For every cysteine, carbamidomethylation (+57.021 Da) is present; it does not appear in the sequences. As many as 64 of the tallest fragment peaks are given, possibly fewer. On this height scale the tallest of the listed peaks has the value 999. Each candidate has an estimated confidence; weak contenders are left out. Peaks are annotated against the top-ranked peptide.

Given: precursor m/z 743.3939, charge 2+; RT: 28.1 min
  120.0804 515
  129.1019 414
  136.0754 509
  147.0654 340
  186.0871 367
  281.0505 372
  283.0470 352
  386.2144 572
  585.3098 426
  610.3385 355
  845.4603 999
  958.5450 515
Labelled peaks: 120.0804 [Imm-F], 186.0871 [b2], 386.2144 [y4], 585.3098 [y6], 845.4603 [y8], 958.5450 [y9]
Best match: NANDLIFLAQPGGR (0.90)
Chemical formula: C65H104N20O20
Calculated monoisotopic mass: 1484.7736 Da
Explained intensity: 59%
Bonds covered: 5 of 13
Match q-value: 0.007
Specificity: one end was not made by the enzyme

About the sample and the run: Enzyme: trypsin. The instrument in this experiment was Orbitrap Astral.